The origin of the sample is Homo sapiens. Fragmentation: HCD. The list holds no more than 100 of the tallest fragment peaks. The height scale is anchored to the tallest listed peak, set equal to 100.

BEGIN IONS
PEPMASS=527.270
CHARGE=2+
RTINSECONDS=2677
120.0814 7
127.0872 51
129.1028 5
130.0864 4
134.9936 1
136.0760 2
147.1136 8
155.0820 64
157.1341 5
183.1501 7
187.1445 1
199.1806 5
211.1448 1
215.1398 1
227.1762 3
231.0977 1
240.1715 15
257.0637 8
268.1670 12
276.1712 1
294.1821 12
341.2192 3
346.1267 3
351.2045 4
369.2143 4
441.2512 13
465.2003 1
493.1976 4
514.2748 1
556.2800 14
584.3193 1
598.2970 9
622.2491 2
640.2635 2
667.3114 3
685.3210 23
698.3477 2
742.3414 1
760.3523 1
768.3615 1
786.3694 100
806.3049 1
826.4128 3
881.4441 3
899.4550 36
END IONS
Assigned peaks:
| m/z | ion |
|---|---|
| 147.11 | y1 |
| 294.18 | y2 |
| 441.25 | y3 |
| 556.28 | y4 |
| 685.32 | y5 |
| 786.37 | y6 |
| 899.46 | y7 |
| 155.08 | b2 |
| 268.17 | b3 |
| 369.21 | b4 |
| 760.35 | b7 |
| 129.10 | y1-18 |
| 130.09 | y1-17 |
| 276.17 | y2-18 |
| 667.31 | y5-18 |
| 768.36 | y6-18 |
| 881.44 | y7-18 |
| 351.20 | b4-18 |
| 742.34 | b7-18 |
| 127.09 | a2 |
| 240.17 | a3 |
| 341.22 | a4 |
| 183.15 | internal PI-28 |
| 187.14 | internal IT-28 |
| 211.14 | internal PI |
| 215.14 | internal IT |
| 231.10 | internal TE |
| 346.13 | internal TED |
| 493.20 | internal TEDF |
| 120.08 | imm F |
Potential peptides:
  GPITEDFFK [99%]
Modifications: none | Theoretical neutral mass: 1052.5179 Da | Bond coverage: 7 of 8 | Protein: Conserved oligomeric Golgi complex subunit 6 (COG6, Q9Y2V7) | Location: 176-184 | Species: Homo sapiens | Precursor neutral mass: 1052.525 Da